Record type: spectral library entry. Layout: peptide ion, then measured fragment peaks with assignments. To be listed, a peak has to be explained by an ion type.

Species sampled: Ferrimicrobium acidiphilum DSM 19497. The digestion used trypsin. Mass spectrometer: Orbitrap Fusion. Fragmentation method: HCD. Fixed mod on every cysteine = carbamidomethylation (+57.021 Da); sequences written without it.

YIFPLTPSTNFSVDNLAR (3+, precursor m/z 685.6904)
175.119 = 5 (y(1)); 183.149 = 5 (int(PL-28)); 211.144 = 8 (int(PL)); 246.157 = 5 (y(2)); 249.160 = 41 (a(2))
277.155 = 35 (b(2)); 294.182 = 8 (int(PLT-18)); 312.192 = 16 (int(PLT)); 400.184 = 6 (int(PSTN)); 424.224 = 11 (b(3))
459.262 = 10 (int(FPLT)); 461.243 = 5 (y(8)^2); 473.284 = 18 (y(4)); 547.253 = 5 (int(PSTNF)); 588.313 = 64 (y(5))
652.324 = 10 (y(12)-17^2); 660.834 = 27 (y(12)^2); 687.381 = 50 (y(6)); 711.361 = 11 (y(13)^2); 717.400 = 10 (b(6)-18)
735.410 = 19 (b(6)); 774.413 = 100 (y(7)); 807.423 = 6 (y(15)-18^2); 807.920 = 8 (y(15)-17^2); 816.426 = 15 (y(15)^2)
881.453 = 8 (y(16)-17^2); 889.962 = 14 (y(16)^2); 921.481 = 34 (y(8)); 1035.525 = 14 (y(9)); 1134.584 = 16 (b(10))
1136.566 = 7 (y(10)); 1223.603 = 5 (y(11)); 1303.643 = 8 (y(12)-17); 1320.659 = 29 (y(12)); 1421.693 = 5 (y(13))
Confidence: almost certain

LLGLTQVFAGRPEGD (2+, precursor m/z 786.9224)
199.181 = 19 (a(2)); 227.175 = 16 (b(2)); 230.114 = 8 (int(TQ)); 284.198 = 33 (b(3)); 385.248 = 7 (int(LGLT))
417.162 = 10 (y(4)); 480.324 = 6 (b(5)-18); 626.384 = 8 (b(6)); 630.289 = 29 (y(6)); 701.325 = 36 (y(7))
777.914 = 7 (precursor-18^2); 848.392 = 100 (y(8)); 947.462 = 56 (y(9)); 1075.521 = 49 (y(10)); 1156.677 = 14 (b(11))
1176.570 = 83 (y(11)); 1346.675 = 48 (y(13))
Confidence: almost certain